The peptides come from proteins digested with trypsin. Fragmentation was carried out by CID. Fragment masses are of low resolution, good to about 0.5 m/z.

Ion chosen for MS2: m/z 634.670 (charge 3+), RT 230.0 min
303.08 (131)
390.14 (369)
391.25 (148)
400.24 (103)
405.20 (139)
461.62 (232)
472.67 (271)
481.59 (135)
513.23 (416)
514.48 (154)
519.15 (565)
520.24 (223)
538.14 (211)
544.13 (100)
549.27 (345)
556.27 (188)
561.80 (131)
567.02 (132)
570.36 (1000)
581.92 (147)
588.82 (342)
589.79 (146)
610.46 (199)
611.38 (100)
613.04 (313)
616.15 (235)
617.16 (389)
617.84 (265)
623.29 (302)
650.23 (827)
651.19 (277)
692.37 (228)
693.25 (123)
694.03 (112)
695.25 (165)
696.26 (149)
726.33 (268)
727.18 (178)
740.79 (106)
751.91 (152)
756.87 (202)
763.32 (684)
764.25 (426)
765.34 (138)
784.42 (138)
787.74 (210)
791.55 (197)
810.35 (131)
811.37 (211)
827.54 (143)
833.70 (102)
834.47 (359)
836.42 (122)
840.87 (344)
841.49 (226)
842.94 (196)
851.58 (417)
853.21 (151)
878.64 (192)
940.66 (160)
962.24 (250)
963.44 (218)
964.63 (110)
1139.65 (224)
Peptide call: AEQALNVTLQAIMESVGK
ID confidence: 99%
Modifications: none | Theoretical neutral mass: 1900.9928 Da | Intensity explained: 56% | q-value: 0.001 | Precursor neutral mass: 1900.988 Da | Order not fixed by the main ion series: A1-E2, Q3-A4, N6-V7, V16-G17
Matched peaks:
b11(2+)	570.36
y6	650.23
y7	763.32
y5	519.15
y7 iso1	764.25
y16(2+)	851.58
b5	513.23
y4	390.14
y8	834.47
b16-18(2+)	840.87
y11(2+)	588.82
y6 iso1	651.19
b7	726.33
b12-18(2+)	617.84
b13(2+)	692.37
b11	1139.65
y5 iso1	520.24
y10(2+)	538.14
b14(2+)	756.87
b17(2+)	878.64
y13(2+)	695.25
y14(2+)	751.91
y9(2+)	481.59
y3	303.08
b8-17	810.35
b4	400.24